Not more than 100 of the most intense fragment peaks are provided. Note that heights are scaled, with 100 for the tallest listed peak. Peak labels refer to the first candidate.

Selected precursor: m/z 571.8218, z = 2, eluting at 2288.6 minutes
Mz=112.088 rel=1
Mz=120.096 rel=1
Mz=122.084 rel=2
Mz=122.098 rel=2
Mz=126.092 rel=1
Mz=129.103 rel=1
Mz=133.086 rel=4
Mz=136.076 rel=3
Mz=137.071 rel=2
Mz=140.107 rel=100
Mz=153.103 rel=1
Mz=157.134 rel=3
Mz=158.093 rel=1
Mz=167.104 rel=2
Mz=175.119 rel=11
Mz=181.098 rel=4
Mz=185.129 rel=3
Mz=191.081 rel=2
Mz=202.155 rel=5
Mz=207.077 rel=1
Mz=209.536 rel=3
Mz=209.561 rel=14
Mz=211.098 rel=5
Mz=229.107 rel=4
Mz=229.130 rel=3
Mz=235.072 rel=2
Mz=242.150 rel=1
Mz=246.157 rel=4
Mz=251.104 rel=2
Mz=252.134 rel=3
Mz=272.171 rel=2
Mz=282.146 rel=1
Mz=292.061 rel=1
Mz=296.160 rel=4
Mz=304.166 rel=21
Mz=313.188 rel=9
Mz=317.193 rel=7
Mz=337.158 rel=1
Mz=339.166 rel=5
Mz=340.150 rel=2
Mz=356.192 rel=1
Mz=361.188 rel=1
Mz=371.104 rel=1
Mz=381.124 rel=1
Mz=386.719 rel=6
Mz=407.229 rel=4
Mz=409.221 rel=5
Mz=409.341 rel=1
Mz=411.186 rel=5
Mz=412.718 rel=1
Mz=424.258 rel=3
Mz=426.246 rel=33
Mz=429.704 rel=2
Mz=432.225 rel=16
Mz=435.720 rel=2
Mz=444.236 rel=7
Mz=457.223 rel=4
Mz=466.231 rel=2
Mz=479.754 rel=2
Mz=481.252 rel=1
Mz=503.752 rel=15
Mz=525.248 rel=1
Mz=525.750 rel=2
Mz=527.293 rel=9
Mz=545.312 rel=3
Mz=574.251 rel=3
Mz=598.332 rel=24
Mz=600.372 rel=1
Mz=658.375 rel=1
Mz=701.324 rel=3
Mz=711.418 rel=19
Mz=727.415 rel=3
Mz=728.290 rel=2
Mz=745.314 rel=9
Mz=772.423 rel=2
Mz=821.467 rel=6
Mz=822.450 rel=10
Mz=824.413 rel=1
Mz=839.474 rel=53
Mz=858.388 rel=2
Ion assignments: 839.474 = b6+, 598.332 = b4+, 304.166 = y2+, 711.418 = b5+, 432.225 = y3+, 175.119 = y1+, 822.450 = b6-NH3+, 313.188 = b2+, 527.293 = y4-H2O+, 821.467 = b6-H2O+, 296.160 = b2-NH3+, 157.134 = a1+, 545.312 = y4+, 479.754 = y7++, 112.088 = Imm-R-NH3, 158.093 = y1-NH3+
Call: K(prop)QRELQER
P(correct): 0.50
Other contenders: (prop)-KQRELQER (confidence 0.40)
Taxon: Homo sapiens

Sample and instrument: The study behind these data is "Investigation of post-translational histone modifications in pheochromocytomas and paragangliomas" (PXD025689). The biological source of the sample is Homo sapiens. Digestion: trypsin. Spectra were acquired on Q Exactive HF.